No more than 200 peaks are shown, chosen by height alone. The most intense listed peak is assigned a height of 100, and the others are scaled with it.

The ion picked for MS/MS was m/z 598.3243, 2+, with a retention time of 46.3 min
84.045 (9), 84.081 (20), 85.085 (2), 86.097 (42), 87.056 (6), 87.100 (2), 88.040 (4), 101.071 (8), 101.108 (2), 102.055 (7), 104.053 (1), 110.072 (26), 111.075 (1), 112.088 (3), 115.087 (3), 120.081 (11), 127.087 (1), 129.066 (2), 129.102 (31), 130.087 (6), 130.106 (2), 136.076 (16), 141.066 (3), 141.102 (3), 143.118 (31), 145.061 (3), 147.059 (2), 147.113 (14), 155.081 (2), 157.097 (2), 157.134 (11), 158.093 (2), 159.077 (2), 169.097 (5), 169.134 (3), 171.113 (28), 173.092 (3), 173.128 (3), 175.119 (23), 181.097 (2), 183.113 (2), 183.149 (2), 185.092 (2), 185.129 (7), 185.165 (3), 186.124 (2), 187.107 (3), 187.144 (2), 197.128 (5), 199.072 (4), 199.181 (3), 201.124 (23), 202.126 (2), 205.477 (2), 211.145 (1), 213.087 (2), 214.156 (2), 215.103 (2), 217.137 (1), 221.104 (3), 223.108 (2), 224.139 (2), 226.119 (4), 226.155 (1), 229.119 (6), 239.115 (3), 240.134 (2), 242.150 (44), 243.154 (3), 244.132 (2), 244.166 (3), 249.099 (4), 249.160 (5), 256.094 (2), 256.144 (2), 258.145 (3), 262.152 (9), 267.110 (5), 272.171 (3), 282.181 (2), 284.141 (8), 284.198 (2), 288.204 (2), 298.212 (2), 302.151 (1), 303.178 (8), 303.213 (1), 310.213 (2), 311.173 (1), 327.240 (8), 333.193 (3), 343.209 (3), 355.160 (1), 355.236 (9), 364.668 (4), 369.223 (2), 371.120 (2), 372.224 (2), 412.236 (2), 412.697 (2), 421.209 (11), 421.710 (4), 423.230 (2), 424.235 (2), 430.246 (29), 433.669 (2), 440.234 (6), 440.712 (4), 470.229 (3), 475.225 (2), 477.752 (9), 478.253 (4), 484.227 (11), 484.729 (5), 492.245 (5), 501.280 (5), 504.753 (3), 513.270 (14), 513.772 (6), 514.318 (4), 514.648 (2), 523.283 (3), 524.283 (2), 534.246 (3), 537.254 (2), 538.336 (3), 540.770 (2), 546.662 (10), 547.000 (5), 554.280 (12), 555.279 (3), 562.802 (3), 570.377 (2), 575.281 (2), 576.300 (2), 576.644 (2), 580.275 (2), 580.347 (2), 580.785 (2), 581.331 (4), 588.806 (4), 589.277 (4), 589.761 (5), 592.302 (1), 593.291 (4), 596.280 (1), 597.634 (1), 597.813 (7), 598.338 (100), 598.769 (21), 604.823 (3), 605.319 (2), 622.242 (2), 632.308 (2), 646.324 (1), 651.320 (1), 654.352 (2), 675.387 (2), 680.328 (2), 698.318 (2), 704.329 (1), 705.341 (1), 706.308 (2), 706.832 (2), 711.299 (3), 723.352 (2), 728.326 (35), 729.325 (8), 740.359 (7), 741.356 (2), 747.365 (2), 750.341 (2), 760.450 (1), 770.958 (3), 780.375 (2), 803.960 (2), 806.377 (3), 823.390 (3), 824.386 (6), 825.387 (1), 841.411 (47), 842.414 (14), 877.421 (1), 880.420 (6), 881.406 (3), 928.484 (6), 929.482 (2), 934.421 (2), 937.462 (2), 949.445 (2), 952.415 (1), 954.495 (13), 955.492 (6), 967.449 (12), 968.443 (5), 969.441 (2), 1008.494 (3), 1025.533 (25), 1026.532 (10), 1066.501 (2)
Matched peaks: 175.119 [y1] | 303.178 [y2] | 440.234 [y3] | 554.280 [y4] | 728.326 [y5] | 364.668 [y5^2] | 841.411 [y6] | 421.209 [y6^2] | 954.495 [y7] | 477.752 [y7^2] | 1025.533 [y8] | 513.270 [y8^2] | 562.802 [y9^2] | 171.113 [b2] | 242.150 [b3] | 355.236 [b4] | 158.093 [y1-NH3] | 537.254 [y4-NH3] | 711.299 [y5-NH3] | 824.386 [y6-NH3] | 412.697 [y6-NH3^2] | 937.462 [y7-NH3] | 504.753 [y8-NH3^2] | 224.139 [b3-H2O] | 143.118 [a2] | 214.156 [a3] | 327.240 [a4] | 157.134 [int AI-CO] | 185.129 [int AI] | 284.198 [int VAI] | 298.212 [int AIL] | 84.045 [imm(Q-NH3)] | 86.097 [imm(L/I)] | 87.056 [imm(N)] | 101.071 [imm(Q)] | 110.072 [imm(H)] | 112.088 [imm(R-NH3)] | 87.100 [imm(L/I)+i] | 111.075 [imm(H)+i] | 243.154 [b3+i] | 421.710 [y6^2+i] | 478.253 [y7^2+i] | 513.772 [y8^2+i] | 555.279 [y4+i] | 729.325 [y5+i] | 825.387 [y6-NH3+i] | 842.414 [y6+i] | 955.492 [y7+i] | 1026.532 [y8+i]
First choice: AVAILC(pam)NHQR (prob. 0.75)
Precursor neutral mass: 1194.634 Da

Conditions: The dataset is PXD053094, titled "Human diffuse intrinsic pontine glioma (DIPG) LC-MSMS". The sample derives from Homo sapiens. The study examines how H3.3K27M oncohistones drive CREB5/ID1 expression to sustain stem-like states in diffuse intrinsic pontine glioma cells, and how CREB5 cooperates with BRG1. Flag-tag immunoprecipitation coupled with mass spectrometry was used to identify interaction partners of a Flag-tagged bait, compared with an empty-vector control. Conditions of this sample: material: anti-Flag immunoprecipitate from whole-cell lysate; extract: Flag affinity pull-down, SDS-PAGE gel bands. The sample was digested using trypsin. Instrument used: Q Exactive HF. Fragmentation used: HCD.